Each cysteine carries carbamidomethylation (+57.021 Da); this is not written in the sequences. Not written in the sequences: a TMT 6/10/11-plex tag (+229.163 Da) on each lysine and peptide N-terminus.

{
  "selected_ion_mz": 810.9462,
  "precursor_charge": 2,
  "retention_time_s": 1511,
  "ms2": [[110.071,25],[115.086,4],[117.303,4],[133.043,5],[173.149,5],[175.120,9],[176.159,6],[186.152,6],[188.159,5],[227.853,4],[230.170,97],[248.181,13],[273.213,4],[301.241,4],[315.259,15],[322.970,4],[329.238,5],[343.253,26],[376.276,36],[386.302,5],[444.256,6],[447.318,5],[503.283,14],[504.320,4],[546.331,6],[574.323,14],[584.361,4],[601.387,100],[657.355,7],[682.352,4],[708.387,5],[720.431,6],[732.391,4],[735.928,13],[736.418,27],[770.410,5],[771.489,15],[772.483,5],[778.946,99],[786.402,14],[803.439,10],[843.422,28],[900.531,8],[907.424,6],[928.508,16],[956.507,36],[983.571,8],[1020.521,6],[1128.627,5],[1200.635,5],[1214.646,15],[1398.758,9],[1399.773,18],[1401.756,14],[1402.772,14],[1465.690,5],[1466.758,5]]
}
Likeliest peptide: ICAM(ox)EGLPQK, 0.99
Chemical formula: C64[13C]8H123N15[15N]2O20S2; Theoretical neutral mass: 1619.8781 Da; Precursor mass error: -0.1 ppm; Bond coverage: 8 of 9; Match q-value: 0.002; From protein: Afamin (AFM, P43652); Location: 98-107; Neutral mass: 1619.878 Da; Order taken from the database: P8-Q9
Explained peaks: y1 +K (376.276), y3 +PQ (601.387), y5 +GL (771.489), y6 +E (900.531), b1 +I (343.253), b2 +C (503.283), b3 +A (574.323), b6 +M(ox)EG (907.424), b7 +L (1020.521), y3-NH3 (584.361), y7-CH4SO (983.571), y9-CH4SO (1214.646), b4-CH4SO (657.355), b5-CH4SO (786.402), b6-CH4SO (843.422), b7-CH4SO (956.507), a1 (315.259), a3 (546.331), p-CH4SO^2+ (778.946), imm. C(cam) (133.043), cleaved tag (230.170)

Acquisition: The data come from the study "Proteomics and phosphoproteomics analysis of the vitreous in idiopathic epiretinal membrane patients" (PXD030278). The sample comes from Homo sapiens. The protease here was trypsin. Fragmentation by HCD; spectra measured on Orbitrap Exploris 480.